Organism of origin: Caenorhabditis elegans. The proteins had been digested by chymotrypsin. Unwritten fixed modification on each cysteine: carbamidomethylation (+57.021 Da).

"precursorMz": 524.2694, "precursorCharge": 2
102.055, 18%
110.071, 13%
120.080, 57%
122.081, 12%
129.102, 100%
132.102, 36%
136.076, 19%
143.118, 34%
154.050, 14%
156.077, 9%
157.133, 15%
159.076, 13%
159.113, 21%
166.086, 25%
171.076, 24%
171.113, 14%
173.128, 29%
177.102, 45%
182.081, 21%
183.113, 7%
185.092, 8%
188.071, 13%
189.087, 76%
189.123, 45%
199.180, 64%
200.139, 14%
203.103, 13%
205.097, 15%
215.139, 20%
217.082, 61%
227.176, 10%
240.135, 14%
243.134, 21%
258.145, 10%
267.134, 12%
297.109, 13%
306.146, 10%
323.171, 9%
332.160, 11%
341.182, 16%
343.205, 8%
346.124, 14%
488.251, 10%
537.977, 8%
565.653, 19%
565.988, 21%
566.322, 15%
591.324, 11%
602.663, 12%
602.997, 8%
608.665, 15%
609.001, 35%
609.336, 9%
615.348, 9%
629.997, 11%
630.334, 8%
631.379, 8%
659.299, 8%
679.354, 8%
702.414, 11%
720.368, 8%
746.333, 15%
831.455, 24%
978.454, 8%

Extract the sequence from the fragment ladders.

Given a precursor m/z of 524.2694 and a charge of 2+, the neutral mass equals 1046.524 Da.

y ladder as read from the C-terminus, with water plus a proton (19.018) as the base:
y1 132.102: +113.084 = L/I
y2 189.123: +57.021 = G
y? 631.379: +442.256 = a gap (residues unknown)
y? 702.414: +71.035 = A
y? 831.455: +129.041 = E
The last y ion falls 216.08 short of MH+, which corresponds to a gap that fits D + T, or E + S (order open)

Stepping through the b ions from the N-terminus, beginning from a proton (1.007):
b2 217.082: +216.075 = a gap that fits D + T, or E + S (order open)
b3 346.124: +129.042 = E
b? 659.299: +313.175 = a gap (residues unknown)
b? 746.333: +87.034 = S
Step from the last b ion to MH+ less water: 283.19 = a gap (residues unknown)

From b 659.299, y 631.379 and the neutral mass: 242.14 = a gap that fits E + L/I, or K + N (order open)
From b 746.333, y 189.123 and the neutral mass: 113.08 = L/I

The steps fix <gap 216.075>EA<gap 242.14>SLGL, where a mass stands for residues that they leave open. Mass does not tell L from I, so L stands for either.

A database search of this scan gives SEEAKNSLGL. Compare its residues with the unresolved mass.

SE weighs 216.075, for the gap of 216.075.
KN weighs 242.138, for the gap of 242.14.
The peptide's calculated mass is 1046.524 Da.

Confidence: confident
Matched peaks:
102.06  imm(E)
132.10  y1
171.11  y2-18
189.09  a2
189.12  y2
217.08  b2
240.14  internal SLG-18
258.15  internal SLG
346.12  b3
631.38  y6
659.30  b6
702.41  y7
746.33  b7
831.46  y8